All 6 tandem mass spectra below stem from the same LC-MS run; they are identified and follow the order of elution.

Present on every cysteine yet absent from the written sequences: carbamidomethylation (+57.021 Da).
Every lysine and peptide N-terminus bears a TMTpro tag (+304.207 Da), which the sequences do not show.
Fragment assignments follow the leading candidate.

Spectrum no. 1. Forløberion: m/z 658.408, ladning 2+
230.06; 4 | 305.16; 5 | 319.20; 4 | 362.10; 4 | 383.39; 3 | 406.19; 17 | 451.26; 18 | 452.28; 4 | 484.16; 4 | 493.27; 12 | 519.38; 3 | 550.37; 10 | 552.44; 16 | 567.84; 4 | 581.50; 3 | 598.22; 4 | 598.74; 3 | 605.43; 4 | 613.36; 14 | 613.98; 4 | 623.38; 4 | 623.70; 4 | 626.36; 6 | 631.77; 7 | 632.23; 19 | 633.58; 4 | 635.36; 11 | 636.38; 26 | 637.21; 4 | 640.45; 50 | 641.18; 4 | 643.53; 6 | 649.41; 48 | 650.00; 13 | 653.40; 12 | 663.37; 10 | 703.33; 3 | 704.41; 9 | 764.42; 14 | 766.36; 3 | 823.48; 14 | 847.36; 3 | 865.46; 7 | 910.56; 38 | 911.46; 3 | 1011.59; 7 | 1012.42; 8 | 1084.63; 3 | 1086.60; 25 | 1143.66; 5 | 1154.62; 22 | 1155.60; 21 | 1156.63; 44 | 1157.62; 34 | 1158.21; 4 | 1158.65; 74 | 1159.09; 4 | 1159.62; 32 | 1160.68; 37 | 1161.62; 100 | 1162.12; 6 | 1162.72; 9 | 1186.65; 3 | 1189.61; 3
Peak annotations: {"y1+": 451.26, "y2+": 552.44, "y3+": 653.40, "y5+": 823.48, "y6+": 910.56, "b1+": 406.19, "b2+": 493.27, "b3+": 550.37, "b4+": 663.37, "b5+": 764.42, "b6+": 865.46, "y3-NH3+": 636.38, "y3-H2O+ or a4+": 635.36, "prec-H2O++": 649.41, "y1+ M+1": 452.28, "y3-NH3+ M+1": 637.21, "y6+ M+1": 911.46}
Putative IDs:
1) TSGITTK (0.99)
Backbone bonds with an ion: 6 of 6
Stretches of unproven order: none

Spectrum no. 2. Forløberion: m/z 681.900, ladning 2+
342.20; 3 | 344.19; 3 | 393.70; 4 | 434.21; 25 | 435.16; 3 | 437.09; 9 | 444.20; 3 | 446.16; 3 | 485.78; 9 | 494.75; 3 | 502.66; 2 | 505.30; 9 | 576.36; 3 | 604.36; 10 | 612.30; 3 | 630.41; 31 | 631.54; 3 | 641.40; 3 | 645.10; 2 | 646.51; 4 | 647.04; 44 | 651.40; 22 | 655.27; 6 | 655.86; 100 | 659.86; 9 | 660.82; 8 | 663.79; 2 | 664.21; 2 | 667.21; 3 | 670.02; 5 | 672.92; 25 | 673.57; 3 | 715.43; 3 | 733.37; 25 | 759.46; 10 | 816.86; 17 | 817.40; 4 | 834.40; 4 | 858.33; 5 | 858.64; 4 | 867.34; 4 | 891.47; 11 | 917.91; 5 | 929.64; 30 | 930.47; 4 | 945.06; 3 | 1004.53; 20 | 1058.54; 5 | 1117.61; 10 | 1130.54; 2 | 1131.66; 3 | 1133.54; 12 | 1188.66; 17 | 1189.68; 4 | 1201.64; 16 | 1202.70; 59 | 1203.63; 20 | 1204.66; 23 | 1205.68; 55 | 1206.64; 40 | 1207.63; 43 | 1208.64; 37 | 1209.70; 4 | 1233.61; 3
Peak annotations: {"y6+": 630.41, "y7+": 759.46, "y8+": 858.64, "y9+": 929.64, "b1+": 434.21, "b2+": 505.30, "b3+": 604.36, "b4+": 733.37, "b5+": 834.40, "b6+": 891.47, "b7+": 1004.53, "b8+": 1117.61, "b9+": 1188.66, "y3-NH3+": 342.20, "y6-H2O+": 612.30, "b4-H2O+": 715.43, "a3+": 576.36, "prec-H2O++": 672.92, "b1+ M+1": 435.16, "y6+ M+1": 631.54, "y9+ M+1": 930.47, "b9+ M+1": 1189.68}
Putative IDs:
1) EAVETGLIAR (0.99)
Backbone bonds with an ion: 9 of 9
Stretches of unproven order: none

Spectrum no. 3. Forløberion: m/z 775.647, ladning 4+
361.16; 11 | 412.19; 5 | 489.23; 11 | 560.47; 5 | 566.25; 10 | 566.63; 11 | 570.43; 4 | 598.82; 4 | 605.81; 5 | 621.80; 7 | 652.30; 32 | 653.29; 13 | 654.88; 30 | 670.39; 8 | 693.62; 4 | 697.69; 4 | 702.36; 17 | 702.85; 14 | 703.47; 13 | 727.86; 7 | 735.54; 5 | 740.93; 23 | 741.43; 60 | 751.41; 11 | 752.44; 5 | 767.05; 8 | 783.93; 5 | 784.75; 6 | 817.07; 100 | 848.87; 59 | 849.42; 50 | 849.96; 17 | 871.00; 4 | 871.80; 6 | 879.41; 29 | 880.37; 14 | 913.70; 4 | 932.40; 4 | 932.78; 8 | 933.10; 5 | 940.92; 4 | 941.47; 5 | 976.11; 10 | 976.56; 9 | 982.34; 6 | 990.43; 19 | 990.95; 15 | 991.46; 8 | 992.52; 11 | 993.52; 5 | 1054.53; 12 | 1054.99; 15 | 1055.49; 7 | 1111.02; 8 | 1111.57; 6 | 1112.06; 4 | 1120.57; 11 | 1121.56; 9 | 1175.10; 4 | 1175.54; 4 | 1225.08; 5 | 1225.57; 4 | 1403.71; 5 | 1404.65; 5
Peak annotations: {"y3+": 361.16, "y4+": 489.23, "y5+": 652.30, "y6+": 751.41, "y7+": 879.41, "y8+": 992.52, "y9+": 1120.57, "y12+": 1403.71, "y12++": 702.36, "b7++": 570.43, "b8++": 605.81, "b9++": 670.39, "b10++": 727.86, "b12++": 848.87, "b14++": 940.92, "b15++": 990.43, "b16++": 1054.99, "b17++": 1111.02, "b18++": 1175.10, "y5+ M+1": 653.29, "y6+ M+1": 752.44, "y7+ M+1": 880.37, "y8+ M+1": 993.52, "y9+ M+1": 1121.56, "y12+ M+1": 1404.65}
Putative IDs:
1) RSEIFTTAEDNQPSVQIQVYQGER (0.99)
Backbone bonds with an ion: 13 of 23
Stretches of unproven order: R1-T7, N11-Q12, P13-S14, G22-R24

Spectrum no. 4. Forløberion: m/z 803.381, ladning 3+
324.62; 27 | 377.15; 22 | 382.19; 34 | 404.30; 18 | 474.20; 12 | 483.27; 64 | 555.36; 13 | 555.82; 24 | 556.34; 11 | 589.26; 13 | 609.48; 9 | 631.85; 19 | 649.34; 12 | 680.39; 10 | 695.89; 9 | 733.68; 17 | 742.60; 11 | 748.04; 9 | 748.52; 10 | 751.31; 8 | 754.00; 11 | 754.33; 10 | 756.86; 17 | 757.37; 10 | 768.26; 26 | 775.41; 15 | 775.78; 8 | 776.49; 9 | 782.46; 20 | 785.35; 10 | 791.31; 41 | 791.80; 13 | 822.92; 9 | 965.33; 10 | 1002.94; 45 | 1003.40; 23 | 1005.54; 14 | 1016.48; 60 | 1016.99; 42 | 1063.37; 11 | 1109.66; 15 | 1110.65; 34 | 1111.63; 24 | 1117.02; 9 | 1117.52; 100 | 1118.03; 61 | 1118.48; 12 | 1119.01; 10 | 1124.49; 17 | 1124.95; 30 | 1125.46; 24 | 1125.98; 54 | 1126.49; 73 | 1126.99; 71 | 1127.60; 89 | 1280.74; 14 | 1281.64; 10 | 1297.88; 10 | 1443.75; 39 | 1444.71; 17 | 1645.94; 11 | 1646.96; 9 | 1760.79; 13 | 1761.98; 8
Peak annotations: {"y3+": 377.15, "y5++": 324.62, "y6++": 382.19, "y8+": 965.33, "y8++": 483.27, "y19++": 1002.94, "b1+": 404.30, "b6+": 775.41, "b12+": 1443.75, "b14+": 1645.94, "b15+": 1760.79, "b17++": 1016.48, "b19++": 1117.52, "y4-H2O+": 474.20, "y9-NH3+": 1063.37, "b13-H2O++": 756.86, "b12+ M+1": 1444.71, "b14+ M+1": 1646.96, "b15+ M+1": 1761.98}
Putative IDs:
1) VGGSGLFGSYVDSDDRDSDR (0.90)
Backbone bonds with an ion: 7 of 19
Stretches of unproven order: G2-L6, F7-D12, S13-D14, R16-D17, S18-D19

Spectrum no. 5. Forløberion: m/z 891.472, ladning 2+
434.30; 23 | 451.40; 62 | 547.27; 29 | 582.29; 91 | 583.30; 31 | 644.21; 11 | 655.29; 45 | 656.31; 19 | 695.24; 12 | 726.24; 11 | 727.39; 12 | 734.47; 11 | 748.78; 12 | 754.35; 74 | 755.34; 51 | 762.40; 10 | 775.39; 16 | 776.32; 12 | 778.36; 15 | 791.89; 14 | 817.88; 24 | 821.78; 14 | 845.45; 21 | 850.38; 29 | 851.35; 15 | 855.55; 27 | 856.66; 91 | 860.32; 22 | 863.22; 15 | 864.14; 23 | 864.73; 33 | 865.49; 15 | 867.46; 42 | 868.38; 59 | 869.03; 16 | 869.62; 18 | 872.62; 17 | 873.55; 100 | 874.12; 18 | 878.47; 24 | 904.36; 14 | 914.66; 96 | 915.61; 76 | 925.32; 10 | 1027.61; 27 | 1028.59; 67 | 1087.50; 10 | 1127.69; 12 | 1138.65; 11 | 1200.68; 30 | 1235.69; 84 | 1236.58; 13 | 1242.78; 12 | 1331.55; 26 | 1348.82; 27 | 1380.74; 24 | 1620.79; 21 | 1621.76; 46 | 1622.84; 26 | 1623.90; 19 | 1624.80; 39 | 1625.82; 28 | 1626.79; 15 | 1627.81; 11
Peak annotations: {"y7+": 878.47, "y10+": 1235.69, "y11+": 1348.82, "b1+": 434.30, "b2+": 547.27, "b4+": 775.39, "b5+": 904.36, "b9+": 1380.74, "y5+ or b3+": 644.21, "y9+ or b7+": 1138.65, "y10+ M+1": 1236.58}
Putative IDs:
1) ELPMEYALELNR (0.90)
Backbone bonds with an ion: 5 of 11
Stretches of unproven order: P3-M4, Y6-E9, L10-R12

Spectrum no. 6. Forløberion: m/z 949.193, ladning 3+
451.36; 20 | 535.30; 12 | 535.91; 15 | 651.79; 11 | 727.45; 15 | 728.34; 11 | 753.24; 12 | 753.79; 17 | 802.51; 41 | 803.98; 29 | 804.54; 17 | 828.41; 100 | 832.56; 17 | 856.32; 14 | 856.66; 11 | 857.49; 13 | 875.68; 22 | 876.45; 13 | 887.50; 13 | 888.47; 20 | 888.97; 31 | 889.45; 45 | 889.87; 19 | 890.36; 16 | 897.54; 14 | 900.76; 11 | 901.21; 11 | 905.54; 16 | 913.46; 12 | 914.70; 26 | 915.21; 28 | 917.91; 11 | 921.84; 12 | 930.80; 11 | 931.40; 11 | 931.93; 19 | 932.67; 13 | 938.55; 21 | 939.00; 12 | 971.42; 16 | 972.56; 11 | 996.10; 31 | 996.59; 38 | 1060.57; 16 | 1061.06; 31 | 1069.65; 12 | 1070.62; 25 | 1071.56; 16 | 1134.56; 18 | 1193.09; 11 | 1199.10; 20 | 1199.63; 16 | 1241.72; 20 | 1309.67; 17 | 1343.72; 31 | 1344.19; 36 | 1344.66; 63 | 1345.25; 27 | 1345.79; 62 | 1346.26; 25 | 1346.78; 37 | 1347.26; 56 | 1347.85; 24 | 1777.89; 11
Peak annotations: {"y1+": 451.36, "y3+": 727.45, "y4+": 856.32, "y5+": 971.42, "y6+": 1070.62, "y12++": 889.45, "b4+": 1069.65, "b4++": 535.30, "b10++": 888.47, "b13++": 1060.57, "y5+ M+1": 972.56, "y6+ M+1": 1071.56}
Putative IDs:
1) ANFKPYFEGLVDEFEK (0.90)
Backbone bonds with an ion: 6 of 15
Stretches of unproven order: A1-K4, P5-L10, F14-E15

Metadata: Sample source (organism): Streptomyces formicae. Biomass from SFM agar (5 days, cellophane) lysed in SDS, chloroform/methanol precipitation, trypsin digestion in SDC, TMT16plex labelling, pooled, high-pH reversed-phase fractionation, LC-MS/MS on Orbitrap Eclipse. Sample conditions: material: whole-cell biomass; medium: SFM agar; time: 5 days growth. Peptides were produced with trypsin as the protease. These are CID spectra acquired on Orbitrap Eclipse. Fragment tolerance: 0.5 m/z.